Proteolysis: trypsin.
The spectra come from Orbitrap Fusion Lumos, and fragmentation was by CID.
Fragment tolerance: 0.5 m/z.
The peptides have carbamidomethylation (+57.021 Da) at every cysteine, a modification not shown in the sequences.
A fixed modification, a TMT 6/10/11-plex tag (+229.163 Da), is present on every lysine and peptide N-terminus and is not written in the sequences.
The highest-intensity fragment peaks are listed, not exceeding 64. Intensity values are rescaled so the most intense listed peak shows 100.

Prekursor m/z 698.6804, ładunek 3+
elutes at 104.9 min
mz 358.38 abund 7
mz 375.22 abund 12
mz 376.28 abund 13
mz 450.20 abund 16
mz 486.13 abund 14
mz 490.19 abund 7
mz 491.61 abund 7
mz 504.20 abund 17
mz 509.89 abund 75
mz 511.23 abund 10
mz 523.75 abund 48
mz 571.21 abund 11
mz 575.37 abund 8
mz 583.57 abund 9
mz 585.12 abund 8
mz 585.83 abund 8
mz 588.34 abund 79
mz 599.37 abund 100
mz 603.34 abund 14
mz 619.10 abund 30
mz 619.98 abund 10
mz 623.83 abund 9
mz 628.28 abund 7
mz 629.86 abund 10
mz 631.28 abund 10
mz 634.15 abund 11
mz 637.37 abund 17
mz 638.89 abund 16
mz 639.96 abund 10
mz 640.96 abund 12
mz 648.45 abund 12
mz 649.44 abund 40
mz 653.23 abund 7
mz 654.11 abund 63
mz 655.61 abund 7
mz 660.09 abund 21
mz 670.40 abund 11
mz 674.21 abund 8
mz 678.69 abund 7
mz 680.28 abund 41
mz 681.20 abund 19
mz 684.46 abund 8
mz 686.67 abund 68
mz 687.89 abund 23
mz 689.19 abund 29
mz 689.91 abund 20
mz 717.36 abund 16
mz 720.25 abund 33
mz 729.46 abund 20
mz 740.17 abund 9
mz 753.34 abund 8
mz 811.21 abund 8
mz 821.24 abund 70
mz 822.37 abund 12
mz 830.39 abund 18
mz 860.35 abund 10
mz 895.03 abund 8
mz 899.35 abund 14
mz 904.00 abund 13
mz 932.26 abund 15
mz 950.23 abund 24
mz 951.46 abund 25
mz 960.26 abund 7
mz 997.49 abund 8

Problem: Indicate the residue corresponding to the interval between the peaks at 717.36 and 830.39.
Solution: Between the peaks lies a gap of 113.03, matching leucine or isoleucine (L/I), for which the residue mass is 113.08.

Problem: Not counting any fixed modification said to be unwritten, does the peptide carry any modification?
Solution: Yes. What should be reported: phosphorylation on S7.

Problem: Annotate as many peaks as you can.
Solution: 375.22 y3 +SLR | 504.20 y4 +E | 619.10 y5 +D | 720.25 y6 +T | 821.24 y7 +T | 950.23 y8 +E | 490.19 b2 +LF | 603.34 b3 +I | 717.36 b5 +GG | 830.39 b6 +L | 997.49 b7 +S(ph) | 637.37 b9++ +FE | 860.35 b13++ | 904.00 b14++ +S | 960.26 b15++ +L | 486.13 y4-H2O | 899.35 b7-H3PO4 | 523.75 b8-H3PO4++ | 588.34 b9-H3PO4++ | 628.28 b9-H2O++ | 638.89 b10-H3PO4++ | 678.69 b10-H2O++ | 811.21 b13-H3PO4++ | 895.03 b14-H2O++ | 951.46 b15-H2O++ | 575.37 a3 | 689.19 y11++ or b11-H3PO4++ | 619.98 y5 isotope | 822.37 y7 isotope

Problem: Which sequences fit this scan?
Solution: LFIGGLS(ph)FETTDESLR, 0.99

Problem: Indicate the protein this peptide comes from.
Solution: Heterogeneous nuclear ribonucleoprotein A1 (HNRNPA1, P09651), residues 16 to 31; it is shared, with other genes numbering 2.

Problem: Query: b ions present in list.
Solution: b2, b3, b5, b6, b7, b9, b13, b14 and b15.

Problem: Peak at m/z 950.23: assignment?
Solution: It is y8 at m/z 950.23: the last 8 residues (ETTDESLR), charge 1+.